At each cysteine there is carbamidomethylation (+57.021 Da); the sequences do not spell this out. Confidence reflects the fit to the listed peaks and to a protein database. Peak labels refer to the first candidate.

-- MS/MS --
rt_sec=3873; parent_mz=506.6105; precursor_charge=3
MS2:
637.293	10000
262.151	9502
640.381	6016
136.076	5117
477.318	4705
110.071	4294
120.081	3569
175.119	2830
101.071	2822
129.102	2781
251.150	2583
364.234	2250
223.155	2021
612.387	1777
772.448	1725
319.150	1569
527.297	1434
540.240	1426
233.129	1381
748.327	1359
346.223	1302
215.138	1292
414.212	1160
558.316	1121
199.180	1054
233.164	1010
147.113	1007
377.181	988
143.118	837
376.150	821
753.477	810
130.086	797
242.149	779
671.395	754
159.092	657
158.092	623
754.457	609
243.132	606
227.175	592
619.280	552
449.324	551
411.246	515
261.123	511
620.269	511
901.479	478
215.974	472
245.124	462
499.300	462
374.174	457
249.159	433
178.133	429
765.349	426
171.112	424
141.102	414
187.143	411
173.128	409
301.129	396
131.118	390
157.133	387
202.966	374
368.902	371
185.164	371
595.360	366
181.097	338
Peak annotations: 175.119 y1, 262.151 y2, 377.181 y3, 540.240 y4, 637.293 y5, 319.150 y5(2+), 765.349 y6, 251.150 b2, 364.234 b3, 477.318 b4, 640.381 b5, 158.092 y1-NH3, 245.124 y2-NH3, 619.280 y5-H2O, 620.269 y5-NH3, 748.327 y6-NH3, 374.174 y6-H2O(2+), 346.223 b3-H2O, 223.155 a2, 449.324 a4, 612.387 a5, 199.180 int(IL-CO), 227.175 int(IL), 233.129 int(PY-CO), 242.149 int(LQ), 261.123 int(PY), 376.150 int(PYD), 101.071 imm(Q), 110.071 imm(H), 136.076 imm(Y)
Putative peptide: HILLYLQPYDSR
Estimated probability: 99%
Mods: none
Error: +3.9 ppm
Share of listed intensity explained: 72%
Backbone bonds with an ion: 10 of 11
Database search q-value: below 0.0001
Observed mass: 1516.810 Da

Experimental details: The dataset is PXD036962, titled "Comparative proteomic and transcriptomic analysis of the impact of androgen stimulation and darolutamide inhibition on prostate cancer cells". Organism of origin: Homo sapiens. Conditions of this sample: strain: VCaP; material: prostate cancer cell line. Enzymatic digestion was performed using trypsin. Recorded with HCD fragmentation (instrument: Q Exactive Plus).